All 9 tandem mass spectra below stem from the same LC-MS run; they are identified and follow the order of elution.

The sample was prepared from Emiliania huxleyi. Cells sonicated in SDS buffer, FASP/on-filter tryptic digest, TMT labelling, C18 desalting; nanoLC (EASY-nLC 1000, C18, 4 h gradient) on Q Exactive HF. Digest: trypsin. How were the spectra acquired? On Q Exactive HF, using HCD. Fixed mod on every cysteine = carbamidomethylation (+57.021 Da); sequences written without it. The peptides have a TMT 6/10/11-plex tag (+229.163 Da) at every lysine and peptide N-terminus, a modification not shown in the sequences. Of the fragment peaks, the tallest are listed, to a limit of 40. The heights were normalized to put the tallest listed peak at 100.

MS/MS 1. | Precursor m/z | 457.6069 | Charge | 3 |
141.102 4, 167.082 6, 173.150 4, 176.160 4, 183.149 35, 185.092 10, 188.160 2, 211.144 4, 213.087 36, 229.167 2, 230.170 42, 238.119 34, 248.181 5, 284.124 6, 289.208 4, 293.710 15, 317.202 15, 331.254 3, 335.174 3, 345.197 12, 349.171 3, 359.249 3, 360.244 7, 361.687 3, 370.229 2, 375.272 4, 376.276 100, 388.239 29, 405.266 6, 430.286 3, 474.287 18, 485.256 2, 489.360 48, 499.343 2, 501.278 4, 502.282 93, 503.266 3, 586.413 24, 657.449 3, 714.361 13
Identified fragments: y1 = 376.276, y2 = 489.360, y3 = 586.413, y3^2 = 293.710, y4 = 657.449, b1 = 317.202, b2 = 388.239, b3 = 502.282, b5 = 714.361, y1-NH3 = 359.249, b2-H2O = 370.229, b3-NH3 = 485.256, a1 = 289.208, a2 = 360.244, a3 = 474.287, PI-CO internal = 183.149, PD-CO internal = 185.092, PI internal = 211.144, PD internal = 213.087, PDA internal = 284.124, intact tag = 230.170
Peptide: SANPDAPIK
Probability: 99%
From protein: Glyceraldehyde 3-phosphate dehydrogenase NAD(P) binding domain-containing protein (EMIHUDRAFT_421124, R1F431)
Taxon: Emiliania huxleyi
Observed mass: 1369.799 Da

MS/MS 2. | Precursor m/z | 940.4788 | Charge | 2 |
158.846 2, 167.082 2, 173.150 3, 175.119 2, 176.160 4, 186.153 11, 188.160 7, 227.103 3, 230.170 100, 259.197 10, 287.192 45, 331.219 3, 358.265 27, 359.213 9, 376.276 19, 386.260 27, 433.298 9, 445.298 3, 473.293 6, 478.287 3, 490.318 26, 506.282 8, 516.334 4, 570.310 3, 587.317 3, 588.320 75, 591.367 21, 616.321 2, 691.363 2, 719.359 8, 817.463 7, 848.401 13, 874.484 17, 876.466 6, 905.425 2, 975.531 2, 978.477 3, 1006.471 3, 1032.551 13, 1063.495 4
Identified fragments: y1 = 376.276, y2 = 433.298, y3 = 490.318, y4 = 591.367, y6 = 817.463, y7 = 874.484, y8 = 975.531, y9 = 1032.551, b1 = 287.192, b2 = 386.260, b3 = 473.293, b4 = 588.320, b5 = 719.359, b6 = 848.401, b7 = 905.425, b8 = 1006.471, b9 = 1063.495, b4-H2O = 570.310, a1 = 259.197, a2 = 358.265, a3 = 445.298, a5 = 691.363, a8 = 978.477, PE internal = 227.103, intact tag = 230.170
Peptide: GVSDMEGTGPETGGK
Probability: 99%
From protein: Light harvesting protein (Lhcf10_2, R1DCN2)
Taxon: Emiliania huxleyi
Observed mass: 1878.943 Da

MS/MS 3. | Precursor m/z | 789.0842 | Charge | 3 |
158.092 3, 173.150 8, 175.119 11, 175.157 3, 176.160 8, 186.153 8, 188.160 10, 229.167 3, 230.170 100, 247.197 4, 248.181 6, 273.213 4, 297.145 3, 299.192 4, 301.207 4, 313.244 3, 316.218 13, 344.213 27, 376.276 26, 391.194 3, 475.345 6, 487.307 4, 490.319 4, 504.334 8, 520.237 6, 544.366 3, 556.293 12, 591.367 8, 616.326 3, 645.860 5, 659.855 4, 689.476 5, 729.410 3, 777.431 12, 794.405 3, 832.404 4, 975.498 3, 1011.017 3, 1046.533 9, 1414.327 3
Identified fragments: y1 = 376.276, y2 = 490.319, y3 = 591.367, y5 = 777.431, y8 = 1046.533, y14^2 = 1011.017, b1 = 344.213, b3 = 556.293, b5 = 832.404, b7^2 = 659.855, b10^2 = 794.405, a1 = 316.218, PDFEKE internal = 975.498, intact tag = 230.170
Peptide: NPDFEKEPGDGETNK as its M+1 isotope
Probability: 99%
From protein: Rhodanese domain-containing protein (EMIHUDRAFT_436846, R1E040)
Taxon: Emiliania huxleyi
Observed mass: 2364.231 Da (M+1 peak)

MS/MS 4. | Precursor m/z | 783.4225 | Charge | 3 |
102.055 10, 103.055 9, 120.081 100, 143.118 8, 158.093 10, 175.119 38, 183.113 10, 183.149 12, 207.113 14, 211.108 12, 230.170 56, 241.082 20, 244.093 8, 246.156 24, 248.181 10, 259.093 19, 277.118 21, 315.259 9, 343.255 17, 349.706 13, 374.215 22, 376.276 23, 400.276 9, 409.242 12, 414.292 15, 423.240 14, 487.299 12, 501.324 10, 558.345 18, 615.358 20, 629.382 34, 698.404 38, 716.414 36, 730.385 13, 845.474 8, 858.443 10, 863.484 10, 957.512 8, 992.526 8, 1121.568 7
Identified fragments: y1 = 175.119, y2 = 246.156, y3 = 374.215, y4 = 487.299, y5 = 615.358, y6 = 730.385, y7 = 858.443, y8 = 957.512, b1 = 343.255, b2 = 414.292, b3 = 501.324, b4 = 558.345, b5 = 629.382, b6 = 716.414, b7 = 863.484, b8 = 992.526, b9 = 1121.568, y1-NH3 = 158.093, b6-H2O = 698.404, b7-H2O = 845.474, a1 = 315.259, EE-H2O internal = 241.082, QD internal = 244.093, EE internal = 259.093, FE internal = 277.118, imm E = 102.055, imm F = 120.081, intact tag = 230.170
Peptide: IASGASFEEVGLVQDQIQAR as its M+1 isotope
Probability: 99%
Observed mass: 2347.246 Da (M+1 peak)

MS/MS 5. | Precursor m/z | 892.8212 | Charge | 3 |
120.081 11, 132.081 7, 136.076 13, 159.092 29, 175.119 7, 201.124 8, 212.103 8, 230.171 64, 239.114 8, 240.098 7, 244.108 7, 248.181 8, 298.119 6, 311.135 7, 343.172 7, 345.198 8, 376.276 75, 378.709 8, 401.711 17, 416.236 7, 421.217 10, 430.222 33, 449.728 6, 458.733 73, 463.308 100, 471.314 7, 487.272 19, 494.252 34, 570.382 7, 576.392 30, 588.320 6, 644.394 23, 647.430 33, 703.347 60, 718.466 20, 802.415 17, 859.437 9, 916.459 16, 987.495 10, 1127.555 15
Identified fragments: y1 = 376.276, y2 = 463.308, y3 = 576.392, y4 = 647.430, y5 = 718.466, b1 = 345.198, b2 = 416.236, b3 = 487.272, b4 = 588.320, b5 = 703.347, b6 = 802.415, b7 = 859.437, b8 = 916.459, b9 = 987.495, b11-H2O = 1127.555, SI internal = 201.124, GW internal = 244.108, imm W = 159.092, intact tag = 230.171
Peptide: DAATDVGGAASIVTGWQQAALSK as its M+1 isotope
Probability: 99%
Observed mass: 2675.442 Da (M+1 peak)

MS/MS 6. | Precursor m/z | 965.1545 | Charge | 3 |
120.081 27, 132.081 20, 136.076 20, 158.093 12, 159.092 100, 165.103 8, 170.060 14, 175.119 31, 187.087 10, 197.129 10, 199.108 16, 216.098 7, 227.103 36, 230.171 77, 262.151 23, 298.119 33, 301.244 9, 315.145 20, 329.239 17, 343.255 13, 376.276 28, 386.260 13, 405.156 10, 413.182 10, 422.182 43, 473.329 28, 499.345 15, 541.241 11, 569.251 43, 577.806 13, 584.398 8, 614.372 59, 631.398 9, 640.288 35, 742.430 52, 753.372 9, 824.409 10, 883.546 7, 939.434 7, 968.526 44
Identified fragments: y1 = 175.119, y2 = 262.151, y3 = 422.182, y4 = 569.251, y5 = 640.288, y6 = 753.372, y7 = 824.409, y8 = 939.434, b1 = 329.239, b2 = 386.260, b3 = 499.345, b4 = 614.372, b5 = 742.430, b7 = 968.526, y1-NH3 = 158.093, y3-NH3 = 405.156, a1 = 301.244, PE-CO internal = 199.108, SQ internal = 216.098, PE internal = 227.103, WQ internal = 315.145, PEW internal = 413.182, QPEW internal = 541.241, imm F = 120.081, imm W = 159.092, intact tag = 230.171
Peptide: VGIDQPEWQLLTSQEDALAFCSR as its M+1 isotope
Probability: 99%
Observed mass: 2892.442 Da (M+1 peak)

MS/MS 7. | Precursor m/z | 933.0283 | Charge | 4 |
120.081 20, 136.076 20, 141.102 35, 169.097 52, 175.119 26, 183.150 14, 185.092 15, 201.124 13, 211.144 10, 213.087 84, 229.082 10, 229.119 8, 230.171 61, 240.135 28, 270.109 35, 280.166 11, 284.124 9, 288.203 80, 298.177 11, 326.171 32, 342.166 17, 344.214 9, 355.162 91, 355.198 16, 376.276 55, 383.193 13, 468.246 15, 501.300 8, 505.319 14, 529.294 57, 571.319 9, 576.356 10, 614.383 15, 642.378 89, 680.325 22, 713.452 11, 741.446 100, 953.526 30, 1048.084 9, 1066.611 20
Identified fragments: y1 = 175.119, y2 = 288.203, y5 = 571.319, y18^2 = 1048.084, b1 = 344.214, b3 = 529.294, b4 = 642.378, b5 = 741.446, b7 = 953.526, b8 = 1066.611, y7-H2O^2 = 505.319, a3 = 501.300, a4 = 614.383, a5 = 713.452, PAA internal = 240.135, PGD internal = 270.109, PAD internal = 284.124, PDL internal = 326.171, PAAD internal = 355.162, PGDI internal = 383.193, PAADL internal = 468.246, intact tag = 230.171
Peptide: NGQLVPDLPAADLVPGDIVEVSVGDKVPADLR as its M+2 isotope
Probability: 90%
Observed mass: 3728.084 Da (M+2 peak)

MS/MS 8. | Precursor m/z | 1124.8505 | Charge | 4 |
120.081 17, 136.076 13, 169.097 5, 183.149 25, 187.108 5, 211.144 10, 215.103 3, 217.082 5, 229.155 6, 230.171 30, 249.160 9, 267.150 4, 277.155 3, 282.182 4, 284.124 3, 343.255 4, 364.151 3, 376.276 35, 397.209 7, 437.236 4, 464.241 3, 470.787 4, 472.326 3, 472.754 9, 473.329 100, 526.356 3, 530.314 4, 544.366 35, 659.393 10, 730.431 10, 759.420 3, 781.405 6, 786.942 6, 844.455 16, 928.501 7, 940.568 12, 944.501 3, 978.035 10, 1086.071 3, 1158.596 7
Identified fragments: y1 = 376.276, y2 = 473.329, y3 = 544.366, y4 = 659.393, y5 = 730.431, y7 = 940.568, y7^2 = 470.787, b1 = 343.255, b6 = 759.420, b8 = 944.501, b10 = 1158.596, b12^2 = 786.942, b13^2 = 844.455, b15^2 = 928.501, b16^2 = 978.035, b18^2 = 1086.071, y3-H2O = 526.356, PA internal = 169.097, PI-CO internal = 183.149, VD-CO internal = 187.108, PI internal = 211.144, VD internal = 215.103, TD internal = 217.082, LY-CO internal = 249.160, LY internal = 277.155, PIA internal = 282.182, DPA internal = 284.124, FDT internal = 364.151, PIAD internal = 397.209, DGK internal = 530.314, imm F = 120.081, imm Y = 136.076, intact tag = 230.171
Peptide: LGSSANNAVDGKDPAVTDNGLYIVDVFFDTPIADAPK as its M+2 isotope
Probability: 85%
Could also be: LGSSANNAVDGKDPAVTDN(deam)GLYIVDVFFDTPIADAPK as its M+1 isotope [5%]
Observed mass: 4495.373 Da (M+2 peak)

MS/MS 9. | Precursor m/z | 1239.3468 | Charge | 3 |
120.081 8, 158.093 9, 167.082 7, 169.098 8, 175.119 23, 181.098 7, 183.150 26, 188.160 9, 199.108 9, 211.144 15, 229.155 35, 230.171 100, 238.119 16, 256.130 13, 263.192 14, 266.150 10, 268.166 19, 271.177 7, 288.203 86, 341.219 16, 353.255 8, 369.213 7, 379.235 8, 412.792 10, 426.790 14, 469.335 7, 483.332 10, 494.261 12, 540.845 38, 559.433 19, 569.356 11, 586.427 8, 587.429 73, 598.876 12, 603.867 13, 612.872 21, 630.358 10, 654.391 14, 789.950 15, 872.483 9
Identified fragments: y1 = 175.119, y2 = 288.203, y6 = 630.358, y8 = 872.483, b1 = 587.429, b4^2 = 426.790, b5^2 = 483.332, b6^2 = 540.845, b7^2 = 569.356, b8^2 = 612.872, y1-NH3 = 158.093, y2-NH3 = 271.177, b8-H2O^2 = 603.867, a1 = 559.433, PA internal = 169.098, PL-CO internal = 183.150, PL internal = 211.144, PPA internal = 266.150, PLG internal = 268.166, PPAL internal = 379.235, PPALD internal = 494.261, imm F = 120.081, intact tag = 230.171
Peptide: KPPALDGSM(ox)VGDVGFDPLGISTTIIELGGDLR as its M+1 isotope
Probability: 85%
Observed mass: 3715.019 Da (M+1 peak)